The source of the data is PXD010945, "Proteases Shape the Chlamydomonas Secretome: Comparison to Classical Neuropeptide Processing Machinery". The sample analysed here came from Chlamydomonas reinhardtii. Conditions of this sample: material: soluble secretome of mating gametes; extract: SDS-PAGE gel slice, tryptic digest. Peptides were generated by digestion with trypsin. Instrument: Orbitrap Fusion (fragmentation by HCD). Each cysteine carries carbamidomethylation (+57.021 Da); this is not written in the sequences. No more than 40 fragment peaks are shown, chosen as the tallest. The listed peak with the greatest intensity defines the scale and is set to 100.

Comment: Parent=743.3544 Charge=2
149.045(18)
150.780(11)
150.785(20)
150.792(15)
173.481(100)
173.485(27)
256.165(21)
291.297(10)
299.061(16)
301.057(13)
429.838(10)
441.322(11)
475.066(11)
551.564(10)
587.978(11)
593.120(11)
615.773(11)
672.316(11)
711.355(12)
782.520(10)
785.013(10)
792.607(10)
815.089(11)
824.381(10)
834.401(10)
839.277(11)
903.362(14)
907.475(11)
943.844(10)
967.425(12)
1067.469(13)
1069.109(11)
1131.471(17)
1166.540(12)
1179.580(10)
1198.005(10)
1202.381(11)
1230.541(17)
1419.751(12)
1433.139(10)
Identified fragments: 903.362 [y7], 1131.471 [y9 +DI], 1230.541 [y10 +V], 615.773 [y10++], 672.316 [y11++ +I], 256.165 [b3 +AAI], 1067.469 [y9-CH4SO], 1166.540 [y10-CH4SO], 711.355 [precursor-CH4SO++]
Proposed peptide: AAIVDIDENM[+15.9949]NHK
Reliability: 90%
Mods: oxidation on M10; Calculated mass: 1484.6929 Da; Precursor error: +0.9 ppm; Intensity explained: 21%; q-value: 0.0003; Protein: Serine/threonine-protein phosphatase (CHLRE_09g391023v5, A0A2K3DE67); Residues the ladder does not order: D5-I6, D7-K13